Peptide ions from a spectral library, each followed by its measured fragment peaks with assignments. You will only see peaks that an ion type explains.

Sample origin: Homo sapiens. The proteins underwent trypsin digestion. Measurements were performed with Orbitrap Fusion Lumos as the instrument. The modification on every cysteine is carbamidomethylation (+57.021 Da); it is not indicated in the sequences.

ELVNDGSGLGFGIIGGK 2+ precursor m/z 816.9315
147.113; 25 = y1+
214.119; 21 = internal-VN
215.138; 98 = a2+
225.123; 24 = b2-H2O+
243.133; 100 = b2+
261.155; 83 = y3+
342.204; 19 = b3+
374.238; 77 = y4+
544.346; 34 = y6+
691.421; 24 = y7+
748.434; 82 = y8+
918.532; 47 = y10+
1062.590; 55 = y12+
1177.626; 42 = y13+
1291.665; 62 = y14+
Probability: 0.99